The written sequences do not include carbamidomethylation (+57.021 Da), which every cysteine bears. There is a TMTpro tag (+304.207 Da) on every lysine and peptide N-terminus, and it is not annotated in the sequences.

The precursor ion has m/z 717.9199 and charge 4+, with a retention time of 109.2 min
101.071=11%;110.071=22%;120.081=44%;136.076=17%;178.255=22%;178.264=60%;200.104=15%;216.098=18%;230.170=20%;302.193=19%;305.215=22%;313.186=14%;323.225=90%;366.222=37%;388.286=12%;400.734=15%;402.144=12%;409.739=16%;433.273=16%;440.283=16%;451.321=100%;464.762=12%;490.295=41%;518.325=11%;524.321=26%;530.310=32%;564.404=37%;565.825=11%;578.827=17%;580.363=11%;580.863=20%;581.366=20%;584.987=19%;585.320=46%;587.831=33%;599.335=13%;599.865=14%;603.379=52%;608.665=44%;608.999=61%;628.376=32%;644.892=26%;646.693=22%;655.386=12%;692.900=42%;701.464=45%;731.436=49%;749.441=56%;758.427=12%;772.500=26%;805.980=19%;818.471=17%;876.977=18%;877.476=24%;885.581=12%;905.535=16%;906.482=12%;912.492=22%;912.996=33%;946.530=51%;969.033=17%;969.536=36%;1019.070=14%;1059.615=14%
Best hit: QGLQSQIAQILEGGQQLAHLK
Est. probability: 99%
Mods: only the fixed ones
Theoretical neutral mass: 2867.6478 Da
Precursor error: +0.9 ppm
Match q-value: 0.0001
Protein: Nestin (Nes, Q6P5H2)
Protein positions: 273-293
Organism: Mus musculus
Residues whose order the peaks leave open: A8-Q9, G14-Q16
Ions assigned:
451.32	y1
749.44	y11(2+)
603.38	b3
946.53	b6
731.44	b4
701.46	y3
692.90	y10(2+)
490.30	b2
564.40	y2
628.38	y9(2+)
772.50	y4
110.07	imm(H)
305.22	cleaved tag
805.98	y12(2+)
818.47	b5
433.27	b1
905.54	y14(2+)
599.87	y8(2+)
1059.62	b7
313.19	int QIA
885.58	y5
101.07	imm(Q)

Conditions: Taxon: Mus musculus. Recorded for this sample: material: heart. Enzyme: trypsin. How were the spectra acquired? On Orbitrap Fusion Lumos, using HCD.